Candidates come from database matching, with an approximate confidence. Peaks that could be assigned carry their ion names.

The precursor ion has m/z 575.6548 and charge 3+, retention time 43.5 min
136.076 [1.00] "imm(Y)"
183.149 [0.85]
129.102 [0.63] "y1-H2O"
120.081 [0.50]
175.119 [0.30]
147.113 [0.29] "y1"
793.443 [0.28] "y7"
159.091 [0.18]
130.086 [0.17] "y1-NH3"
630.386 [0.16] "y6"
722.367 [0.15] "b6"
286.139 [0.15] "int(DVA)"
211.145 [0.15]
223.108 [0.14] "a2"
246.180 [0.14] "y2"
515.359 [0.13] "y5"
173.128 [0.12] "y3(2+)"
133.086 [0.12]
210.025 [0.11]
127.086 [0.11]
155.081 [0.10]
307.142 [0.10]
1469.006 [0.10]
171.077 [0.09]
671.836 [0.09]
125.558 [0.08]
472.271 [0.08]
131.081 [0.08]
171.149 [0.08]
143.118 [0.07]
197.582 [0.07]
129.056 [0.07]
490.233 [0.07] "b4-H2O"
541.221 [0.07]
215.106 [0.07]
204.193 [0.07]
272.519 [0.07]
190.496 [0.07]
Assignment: SYKETIPIYDVAVVK
Chance of being right: 0.99
Modifications: none
Chemical formula: C81H129N17O24
Monoisotopic mass: 1723.9396 Da
Explained intensity: 48%
Bond coverage: 7 of 14
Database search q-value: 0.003
Observed mass: 1723.943 Da

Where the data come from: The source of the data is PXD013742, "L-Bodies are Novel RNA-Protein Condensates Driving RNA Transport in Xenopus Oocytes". Sample: Xenopus laevis. Formaldehyde cross-linked oocyte lysate, Sephacryl S400 size-exclusion, immunoprecipitation of void fractions, tryptic digestion, C18 Sep-Pak desalting; 90 min reversed-phase C18 gradient on Agilent 1200 HPLC with Q Exactive Plus. Conditions of this sample: material: oocyte lysate, cross-linked, size-exclusion void-volume fractions; time: stage II oocyte; treatment: control IgG immunoprecipitation. Digestion: trypsin.